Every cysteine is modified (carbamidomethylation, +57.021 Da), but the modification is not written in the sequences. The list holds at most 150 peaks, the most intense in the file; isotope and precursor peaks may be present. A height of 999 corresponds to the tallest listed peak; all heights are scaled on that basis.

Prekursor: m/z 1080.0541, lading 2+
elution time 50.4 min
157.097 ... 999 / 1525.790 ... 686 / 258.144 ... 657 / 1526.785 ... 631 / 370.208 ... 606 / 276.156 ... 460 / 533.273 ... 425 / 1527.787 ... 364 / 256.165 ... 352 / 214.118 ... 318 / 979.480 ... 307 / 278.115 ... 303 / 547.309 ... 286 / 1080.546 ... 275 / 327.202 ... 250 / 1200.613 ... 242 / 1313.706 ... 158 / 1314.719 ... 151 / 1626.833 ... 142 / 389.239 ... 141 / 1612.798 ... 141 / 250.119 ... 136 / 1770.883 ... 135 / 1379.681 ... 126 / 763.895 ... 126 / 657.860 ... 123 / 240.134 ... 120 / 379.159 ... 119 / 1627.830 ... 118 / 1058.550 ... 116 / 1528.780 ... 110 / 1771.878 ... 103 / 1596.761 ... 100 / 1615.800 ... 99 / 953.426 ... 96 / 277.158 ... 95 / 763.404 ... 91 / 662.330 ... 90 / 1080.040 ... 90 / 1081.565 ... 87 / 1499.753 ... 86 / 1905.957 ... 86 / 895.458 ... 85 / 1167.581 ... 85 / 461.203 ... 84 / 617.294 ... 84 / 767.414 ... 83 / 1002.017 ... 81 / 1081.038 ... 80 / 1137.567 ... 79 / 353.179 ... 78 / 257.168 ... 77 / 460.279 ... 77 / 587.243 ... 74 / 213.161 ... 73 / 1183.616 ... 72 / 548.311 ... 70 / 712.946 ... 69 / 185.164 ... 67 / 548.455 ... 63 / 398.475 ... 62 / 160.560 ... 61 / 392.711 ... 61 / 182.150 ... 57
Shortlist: {"[Carbamyl]-IVNYTPDLPRDAVDSAIEK": "firm"}
Formula: C94H151N25O33; Theoretical neutral mass: 2158.0906 Da; Protein: Stromelysin-2 (MMP10, P09238); Residues: 117-135; Taxon: Homo sapiens; Residues whose order the peaks leave open: P6-D7, P9-V13, E18-K19
Identified fragments: 276.156 y2 +EK, 389.239 y3 +I, 460.279 y4 +A, 547.309 y5 +S, 662.330 y6 +D, 1200.613 y11, 1313.706 y12 +L, 1525.790 y14 +PD, 763.404 y14++, 1626.833 y15 +T, 895.458 y16++ +Y, 1002.017 y18++ +VN, 157.097 b1 +[Carbamyl]-I, 256.165 b2 +V, 370.208 b3 +N, 533.273 b4 +Y, 1612.798 b14, 1770.883 b16 +SA, 258.144 y2-H2O, 353.179 b3-NH3, 617.294 b5-NH3, 214.118 int VN, 250.119 int NY-CO, 278.115 int NY, 379.159 int NYT, 257.168 b2 isotope, 277.158 y2 isotope, 548.311 y5 isotope, 1314.719 y12 isotope, 1526.785 y14 isotope, 1527.787 y14 2nd isotope, 1528.780 y14 3rd isotope, 1627.830 y15 isotope, 1771.878 b16 isotope

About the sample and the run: The sample was obtained from Homo sapiens. Experimental condition: material: lung tissue; clinical group: lung squamous cell carcinoma tumor; method: label-free LC-MS/MS, Q Exactive, basic reversed-phase fractionation; fraction: bRPLC fraction 04. The proteins underwent trypsin digestion. The fragments were produced by HCD.